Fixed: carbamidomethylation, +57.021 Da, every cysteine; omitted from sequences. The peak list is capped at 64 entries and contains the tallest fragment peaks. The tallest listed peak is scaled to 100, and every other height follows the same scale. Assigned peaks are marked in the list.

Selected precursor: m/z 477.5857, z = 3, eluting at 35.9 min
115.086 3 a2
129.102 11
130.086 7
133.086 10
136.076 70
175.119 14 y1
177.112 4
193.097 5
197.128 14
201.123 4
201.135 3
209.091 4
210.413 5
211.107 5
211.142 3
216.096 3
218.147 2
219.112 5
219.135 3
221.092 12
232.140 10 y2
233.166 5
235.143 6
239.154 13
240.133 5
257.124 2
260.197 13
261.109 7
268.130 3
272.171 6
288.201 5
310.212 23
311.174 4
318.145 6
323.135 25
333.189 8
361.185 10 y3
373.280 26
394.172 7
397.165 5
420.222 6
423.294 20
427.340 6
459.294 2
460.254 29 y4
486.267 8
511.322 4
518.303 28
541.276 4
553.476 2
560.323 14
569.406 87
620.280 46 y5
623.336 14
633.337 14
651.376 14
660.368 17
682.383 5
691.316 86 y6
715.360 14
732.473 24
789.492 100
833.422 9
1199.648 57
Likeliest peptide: AAQLGLSVACVEGR, probability 0.90
Precursor error: +0.4 ppm; Bonds covered: 6 of 13; Protein: Dihydrolipoyl dehydrogenase (CHLRE_18g749847v5, A8J1T4); Residues: 56-69

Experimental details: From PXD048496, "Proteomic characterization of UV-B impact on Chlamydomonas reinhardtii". Species of origin: Chlamydomonas reinhardtii. Sample conditions: material: cells, membrane-enriched pellet; treatment: UV-B; time: 16 h; medium: High Salt Medium. enzyme=trypsin. The mass spectrometer was Q Exactive HF.